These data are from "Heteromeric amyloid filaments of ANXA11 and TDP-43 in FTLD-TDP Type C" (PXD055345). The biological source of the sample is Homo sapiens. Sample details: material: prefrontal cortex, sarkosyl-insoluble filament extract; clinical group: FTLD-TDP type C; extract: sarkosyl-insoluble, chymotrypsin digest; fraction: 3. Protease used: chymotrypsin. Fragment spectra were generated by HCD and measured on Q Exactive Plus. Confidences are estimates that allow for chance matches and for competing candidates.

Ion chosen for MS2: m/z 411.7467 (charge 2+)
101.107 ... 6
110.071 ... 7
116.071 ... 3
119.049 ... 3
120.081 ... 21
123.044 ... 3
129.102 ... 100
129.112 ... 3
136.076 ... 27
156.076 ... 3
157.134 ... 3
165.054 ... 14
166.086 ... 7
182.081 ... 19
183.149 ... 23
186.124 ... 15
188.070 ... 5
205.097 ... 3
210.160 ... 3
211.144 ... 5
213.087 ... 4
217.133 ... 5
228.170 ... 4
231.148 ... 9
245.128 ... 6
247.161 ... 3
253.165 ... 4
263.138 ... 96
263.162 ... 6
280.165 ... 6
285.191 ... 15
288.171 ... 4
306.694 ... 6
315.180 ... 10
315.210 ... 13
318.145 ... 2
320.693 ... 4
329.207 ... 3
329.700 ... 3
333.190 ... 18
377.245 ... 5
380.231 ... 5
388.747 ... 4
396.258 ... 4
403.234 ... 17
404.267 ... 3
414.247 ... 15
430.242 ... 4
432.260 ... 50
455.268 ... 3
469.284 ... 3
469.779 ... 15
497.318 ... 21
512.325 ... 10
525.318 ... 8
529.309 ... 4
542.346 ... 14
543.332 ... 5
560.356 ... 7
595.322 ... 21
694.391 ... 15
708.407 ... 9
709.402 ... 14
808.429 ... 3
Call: KVGKFPF (confident)
Molecular formula: C42H63N9O8 | Theoretical neutral mass: 821.4800 Da | Precursor mass error: -1.4 ppm | From protein: Dihydrolipoyl dehydrogenase, mitochondrial (DLD, P09622) | Protein positions: 417-423 | Neutral mass: 821.479 Da
Assigned peaks:
101.107,a1
120.081,immonium F
166.086,y1
210.160,b2-18
211.144,b2-17
228.170,b2
245.128,y2-18
263.138,y2
285.191,b3
320.693,b6-17^2
329.207,b6^2
333.190,GKF internal
396.258,b4-17
403.234,p-17^2
430.242,GKFP internal
432.260,VGKF internal
542.346,b5-18
543.332,b5-17
560.356,b5
595.322,y5
694.391,y6